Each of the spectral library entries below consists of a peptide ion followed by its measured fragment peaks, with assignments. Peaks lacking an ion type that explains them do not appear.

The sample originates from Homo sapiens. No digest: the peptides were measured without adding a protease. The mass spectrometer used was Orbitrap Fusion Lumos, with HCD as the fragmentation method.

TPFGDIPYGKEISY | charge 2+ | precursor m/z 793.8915
MZ:120.081 | intensity:25 | assignment:Imm-F
MZ:136.076 | intensity:13 | assignment:Imm-Y
MZ:171.113 | intensity:22 | assignment:a2
MZ:182.080 | intensity:12 | assignment:y1
MZ:186.124 | intensity:11 | assignment:internal-GK
MZ:199.108 | intensity:23 | assignment:b2
MZ:201.123 | intensity:9 | assignment:internal-IS
MZ:261.122 | intensity:8 | assignment:internal-PY
MZ:269.113 | intensity:30 | assignment:y2
MZ:302.149 | intensity:10 | assignment:internal-PFG
MZ:320.124 | intensity:17 | assignment:internal-FGD
MZ:346.176 | intensity:12 | assignment:b3
MZ:417.176 | intensity:32 | assignment:internal-PFGD
MZ:428.250 | intensity:10 | assignment:internal-GKEI
MZ:446.240 | intensity:27 | assignment:internal-PYGK
MZ:500.214 | intensity:8 | assignment:b5-H2O
MZ:518.224 | intensity:44 | assignment:b5
MZ:530.262 | intensity:17 | assignment:b10-NH3^2+
MZ:575.284 | intensity:21 | assignment:internal-PYGKE
MZ:594.289 | intensity:11 | assignment:b11-H2O^2+
MZ:603.310 | intensity:29 | assignment:a6
MZ:613.296 | intensity:19 | assignment:b6-H2O
MZ:631.308 | intensity:38 | assignment:b6
MZ:688.367 | intensity:50 | assignment:internal-PYGKEI
MZ:696.354 | intensity:14 | assignment:y6
MZ:948.452 | intensity:9 | assignment:b9
MZ:956.472 | intensity:100 | assignment:y8
MZ:1069.554 | intensity:18 | assignment:y9
MZ:1205.578 | intensity:13 | assignment:b11
MZ:1241.607 | intensity:10 | assignment:y11
MZ:1388.669 | intensity:13 | assignment:y12
Match probability: 0.99

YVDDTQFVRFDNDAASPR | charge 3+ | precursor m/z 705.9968
MZ:120.081 | intensity:4 | assignment:Imm-F
MZ:136.076 | intensity:47 | assignment:Imm-Y
MZ:235.144 | intensity:54 | assignment:a2
MZ:255.145 | intensity:5 | assignment:y2-NH3
MZ:263.138 | intensity:10 | assignment:b2
MZ:501.278 | intensity:14 | assignment:y5
MZ:574.776 | intensity:4 | assignment:y10^2+
MZ:624.308 | intensity:5 | assignment:y11^2+
MZ:697.842 | intensity:10 | assignment:y12^2+
MZ:730.346 | intensity:5 | assignment:y7
MZ:761.871 | intensity:9 | assignment:y13^2+
MZ:812.397 | intensity:27 | assignment:y14^2+
MZ:869.910 | intensity:17 | assignment:y15^2+
MZ:918.416 | intensity:5 | assignment:y16-H2O^2+
MZ:918.918 | intensity:9 | assignment:y16-NH3^2+
MZ:927.424 | intensity:100 | assignment:y16^2+
MZ:976.957 | intensity:15 | assignment:y17^2+
Match probability: 0.99

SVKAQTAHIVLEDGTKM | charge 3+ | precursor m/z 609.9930
MZ:110.071 | intensity:32 | assignment:Imm-H
MZ:159.113 | intensity:100 | assignment:a2
MZ:187.108 | intensity:27 | assignment:b2
MZ:278.153 | intensity:32 | assignment:y2
MZ:412.225 | intensity:91 | assignment:b8^2+
MZ:436.223 | intensity:28 | assignment:y4
MZ:468.767 | intensity:47 | assignment:b9^2+
MZ:518.301 | intensity:28 | assignment:b10^2+
MZ:547.959 | intensity:37 | assignment:y15^3+
MZ:551.248 | intensity:16 | assignment:y5
MZ:680.291 | intensity:20 | assignment:y6
MZ:686.383 | intensity:31 | assignment:b7
MZ:696.876 | intensity:18 | assignment:b13^2+
MZ:725.390 | intensity:18 | assignment:b14^2+
MZ:757.388 | intensity:60 | assignment:y14^2+
MZ:793.376 | intensity:49 | assignment:y7
MZ:821.435 | intensity:79 | assignment:y15^2+
MZ:892.443 | intensity:81 | assignment:y8
MZ:1005.528 | intensity:33 | assignment:y9
Match probability: 0.99